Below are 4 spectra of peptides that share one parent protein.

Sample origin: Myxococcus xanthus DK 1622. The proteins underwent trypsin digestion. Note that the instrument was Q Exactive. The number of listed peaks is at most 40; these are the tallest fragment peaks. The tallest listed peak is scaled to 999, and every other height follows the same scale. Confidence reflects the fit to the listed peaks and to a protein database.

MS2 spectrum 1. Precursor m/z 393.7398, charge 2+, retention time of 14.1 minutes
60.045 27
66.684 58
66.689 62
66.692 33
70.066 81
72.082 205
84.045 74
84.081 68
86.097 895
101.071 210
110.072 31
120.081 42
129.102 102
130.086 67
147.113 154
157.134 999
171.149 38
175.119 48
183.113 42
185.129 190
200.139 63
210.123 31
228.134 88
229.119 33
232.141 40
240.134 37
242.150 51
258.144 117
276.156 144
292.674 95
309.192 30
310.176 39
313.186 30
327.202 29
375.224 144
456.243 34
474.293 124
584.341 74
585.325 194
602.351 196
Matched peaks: 72.08 [imm V]; 84.05 [imm E-H2O]; 84.08 [imm K-NH3]; 86.10 [imm L/I]; 101.07 [imm Q]; 129.10 [y(1)-H2O]; 130.09 [y(1)-NH3]; 147.11 [y(1)]; 157.13 [a(2)]; 185.13 [b(2)]; 200.14 [internal QV-CO]; 228.13 [internal QV]; 229.12 [internal VE]; 242.15 [internal LQ]; 258.14 [y(2)-H2O]; 276.16 [y(2)]; 292.67 [y(5)-H2O++]; 313.19 [b(3)]; 327.20 [internal QVV]; 375.22 [y(3)]; 456.24 [internal QVVE]; 474.29 [y(4)]; 584.34 [y(5)-H2O]; 585.33 [y(5)-NH3]; 602.35 [y(5)]
Candidate: ALQVVEK (firm, 99%)

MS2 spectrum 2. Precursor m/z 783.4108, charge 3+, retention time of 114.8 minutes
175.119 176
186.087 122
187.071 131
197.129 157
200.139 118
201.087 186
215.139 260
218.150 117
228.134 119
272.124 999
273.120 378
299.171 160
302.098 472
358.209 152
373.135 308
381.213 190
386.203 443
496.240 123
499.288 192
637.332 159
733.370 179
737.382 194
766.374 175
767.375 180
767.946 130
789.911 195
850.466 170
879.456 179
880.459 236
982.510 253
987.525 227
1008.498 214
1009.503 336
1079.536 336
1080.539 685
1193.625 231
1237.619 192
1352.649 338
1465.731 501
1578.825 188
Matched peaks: 200.14 [y(2)-H2O]; 218.15 [y(2)]; 272.12 [b(3)]; 273.12 [internal SAN]; 299.17 [internal ANL]; 381.21 [y(3)]; 386.20 [internal ISAN]; 496.24 [y(4)]; 733.37 [y(12)++]; 737.38 [y(6)]; 789.91 [y(13)++]; 850.47 [y(7)]; 982.51 [y(17)++]; 987.53 [y(8)]; 1237.62 [y(10)]; 1352.65 [y(11)]; 1465.73 [y(12)]; 1578.83 [y(13)]
Candidate: AAEISANLILDSYHLLQDYAK (firm, 99%)
Probably mixed in: ADDALAELESFLDR, 2+, precursor 782.88. Ions: 175.12 [y(1)]; 187.07 [b(2)]; 302.10 [b(3)]; 373.14 [b(4)]; 637.33 [y(5)]; 766.37 [y(6)]; 879.46 [y(7)]; 1008.50 [y(8)]; 1079.54 [y(9)]

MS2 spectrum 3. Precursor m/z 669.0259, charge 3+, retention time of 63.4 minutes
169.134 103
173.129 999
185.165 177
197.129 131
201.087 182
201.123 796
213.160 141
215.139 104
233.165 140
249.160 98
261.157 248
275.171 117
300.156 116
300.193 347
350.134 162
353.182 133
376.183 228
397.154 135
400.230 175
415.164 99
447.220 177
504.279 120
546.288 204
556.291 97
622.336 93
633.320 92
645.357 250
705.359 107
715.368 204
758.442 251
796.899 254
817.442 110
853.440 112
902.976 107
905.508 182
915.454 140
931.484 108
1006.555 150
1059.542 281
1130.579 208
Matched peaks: 173.13 [a(2)]; 185.17 [internal VL-CO]; 201.12 [b(2)]; 213.16 [internal VL]; 261.16 [y(3)]; 300.16 [internal GEL]; 300.19 [b(3)]; 350.13 [internal YGE]; 376.18 [y(4)]; 504.28 [y(5)]; 622.34 [y(13)++]; 633.32 [y(6)]; 715.37 [y(15)++]; 796.90 [y(16)++]; 817.44 [y(8)]; 853.44 [y(17)++]; 902.98 [y(18)++]; 931.48 [y(9)]; 1059.54 [y(11)]; 1130.58 [y(12)]
Candidate: TVVLYGELAGANALEKDGGK (firm, 99%)

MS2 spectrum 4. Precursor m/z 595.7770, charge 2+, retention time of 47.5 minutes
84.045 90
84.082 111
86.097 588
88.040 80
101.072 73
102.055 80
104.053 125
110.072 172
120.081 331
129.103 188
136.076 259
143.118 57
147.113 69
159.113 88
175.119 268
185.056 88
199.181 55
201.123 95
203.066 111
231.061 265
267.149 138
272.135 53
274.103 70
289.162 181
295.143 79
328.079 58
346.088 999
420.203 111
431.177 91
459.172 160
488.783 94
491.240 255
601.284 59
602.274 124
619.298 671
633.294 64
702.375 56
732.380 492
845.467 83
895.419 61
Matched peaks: 84.05 [imm Q-NH3]; 86.10 [imm L/I]; 88.04 [a(1)]; 101.07 [imm Q]; 104.05 [imm M]; 175.12 [y(1)]; 203.07 [a(2)]; 231.06 [b(2)]; 272.14 [y(2)-NH3]; 289.16 [y(2)]; 328.08 [b(3)-H2O]; 346.09 [b(3)]; 420.20 [y(3)]; 431.18 [a(4)]; 459.17 [b(4)]; 491.24 [y(4)]; 602.27 [y(5)-NH3]; 619.30 [y(5)]; 732.38 [y(6)]; 845.47 [y(7)]
Candidate: DDDLIQAMNR (firm, 99%)

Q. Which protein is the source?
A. Tetratricopeptide repeat protein (MXAN_4870, Q1D2U5).

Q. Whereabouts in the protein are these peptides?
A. DDDLIQAMNR (148-157), TVVLYGELAGANALEKDGGK (305-324), AAEISANLILDSYHLLQDYAK (662-682), ALQVVEK (1019-1025).

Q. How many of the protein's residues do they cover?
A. They account for 58 of the protein's 1218 residues (5%).